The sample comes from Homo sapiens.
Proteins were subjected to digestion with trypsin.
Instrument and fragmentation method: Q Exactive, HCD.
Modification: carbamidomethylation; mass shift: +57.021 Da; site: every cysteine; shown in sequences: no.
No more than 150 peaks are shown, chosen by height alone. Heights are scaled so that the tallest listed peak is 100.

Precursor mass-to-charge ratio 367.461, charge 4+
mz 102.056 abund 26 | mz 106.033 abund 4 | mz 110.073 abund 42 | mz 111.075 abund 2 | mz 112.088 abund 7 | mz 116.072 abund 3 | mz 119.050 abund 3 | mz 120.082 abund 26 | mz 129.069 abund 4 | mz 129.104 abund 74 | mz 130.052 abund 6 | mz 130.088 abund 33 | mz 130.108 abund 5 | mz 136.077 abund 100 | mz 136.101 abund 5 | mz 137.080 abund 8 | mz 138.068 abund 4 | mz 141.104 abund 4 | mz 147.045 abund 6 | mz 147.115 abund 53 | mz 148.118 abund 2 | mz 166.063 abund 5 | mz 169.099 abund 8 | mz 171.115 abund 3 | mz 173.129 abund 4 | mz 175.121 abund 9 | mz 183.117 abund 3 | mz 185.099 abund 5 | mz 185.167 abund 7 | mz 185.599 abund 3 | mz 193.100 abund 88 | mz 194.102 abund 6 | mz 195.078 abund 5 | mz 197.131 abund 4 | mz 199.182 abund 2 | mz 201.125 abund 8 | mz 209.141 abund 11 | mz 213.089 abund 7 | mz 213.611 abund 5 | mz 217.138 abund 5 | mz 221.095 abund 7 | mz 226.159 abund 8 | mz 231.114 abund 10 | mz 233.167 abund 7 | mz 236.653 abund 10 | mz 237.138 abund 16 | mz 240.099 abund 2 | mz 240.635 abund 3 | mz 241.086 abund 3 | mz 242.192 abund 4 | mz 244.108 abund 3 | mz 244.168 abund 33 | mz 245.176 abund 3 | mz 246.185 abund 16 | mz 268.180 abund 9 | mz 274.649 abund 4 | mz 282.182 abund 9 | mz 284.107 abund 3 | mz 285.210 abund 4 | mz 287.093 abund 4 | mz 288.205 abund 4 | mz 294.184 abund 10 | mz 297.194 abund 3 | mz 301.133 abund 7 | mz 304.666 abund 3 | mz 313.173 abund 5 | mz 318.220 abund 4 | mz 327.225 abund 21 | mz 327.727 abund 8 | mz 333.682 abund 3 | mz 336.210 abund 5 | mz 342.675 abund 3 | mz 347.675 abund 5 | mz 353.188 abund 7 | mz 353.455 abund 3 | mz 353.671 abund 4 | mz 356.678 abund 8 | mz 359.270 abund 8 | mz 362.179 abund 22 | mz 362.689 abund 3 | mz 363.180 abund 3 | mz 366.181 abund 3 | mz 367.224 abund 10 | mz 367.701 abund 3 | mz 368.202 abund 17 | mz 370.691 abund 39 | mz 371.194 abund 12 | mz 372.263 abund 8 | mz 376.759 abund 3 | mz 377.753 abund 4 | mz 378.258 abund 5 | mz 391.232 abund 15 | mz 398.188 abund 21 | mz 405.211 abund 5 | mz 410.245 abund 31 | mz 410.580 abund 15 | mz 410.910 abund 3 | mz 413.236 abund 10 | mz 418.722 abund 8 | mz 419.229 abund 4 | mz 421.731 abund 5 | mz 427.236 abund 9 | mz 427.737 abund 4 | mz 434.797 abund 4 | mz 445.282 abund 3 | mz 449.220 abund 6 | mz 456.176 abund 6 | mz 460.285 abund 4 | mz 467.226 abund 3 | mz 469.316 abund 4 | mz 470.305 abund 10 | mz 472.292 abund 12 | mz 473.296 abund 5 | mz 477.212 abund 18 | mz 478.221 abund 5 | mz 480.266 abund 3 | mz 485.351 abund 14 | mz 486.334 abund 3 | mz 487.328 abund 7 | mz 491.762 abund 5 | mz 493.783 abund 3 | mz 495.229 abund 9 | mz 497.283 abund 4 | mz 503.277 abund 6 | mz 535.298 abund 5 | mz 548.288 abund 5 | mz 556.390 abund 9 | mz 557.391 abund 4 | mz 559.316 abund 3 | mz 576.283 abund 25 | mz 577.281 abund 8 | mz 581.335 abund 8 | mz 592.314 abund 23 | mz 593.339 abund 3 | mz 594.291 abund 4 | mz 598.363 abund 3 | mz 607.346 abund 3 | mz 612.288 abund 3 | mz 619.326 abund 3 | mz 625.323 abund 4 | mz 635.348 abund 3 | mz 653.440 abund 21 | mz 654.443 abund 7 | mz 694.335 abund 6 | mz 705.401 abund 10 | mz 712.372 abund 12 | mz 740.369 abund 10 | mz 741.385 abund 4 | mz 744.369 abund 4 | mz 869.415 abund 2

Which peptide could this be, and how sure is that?
GYEEVHVPALKPK (confidence 99%)

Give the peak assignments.
* 102.056 = Imm-E
* 110.073 = Imm-H
* 111.075 = Imm-H+i
* 129.104 = y1-H2O
* 130.088 = y1-NH3
* 130.108 = y1-H2O+i
* 136.077 = Imm-Y
* 137.080 = Imm-Y+i
* 147.115 = y1
* 148.118 = y1+i
* 193.100 = a2
* 194.102 = a2+i
* 221.095 = b2
* 226.159 = y2-H2O
* 244.168 = y2
* 282.182 = int. PAL
* 297.194 = y8^3
* 327.225 = y6^2
* 327.727 = y6^2+i
* 336.210 = int. VHV
* 366.181 = int. EVH
* 372.263 = y3
* 376.759 = y7^2
* 485.351 = y4
* 495.229 = int. EEVH
* 548.288 = b10^2
* 556.390 = y5
* 557.391 = y5+i
* 653.440 = y6
* 654.443 = y6+i
* 705.401 = y12^2

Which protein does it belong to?
U5 small nuclear ribonucleoprotein 200 kDa helicase (SNRNP200, O75643), residues 441 to 453.

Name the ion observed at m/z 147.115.
The ion at m/z 147.115 is y1, corresponding to the last residue (K), charge 1+.

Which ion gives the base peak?
The peak at m/z 136.077 belongs to Imm-Y, i.e. the immonium ion of tyrosine.

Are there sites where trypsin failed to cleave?
Zero.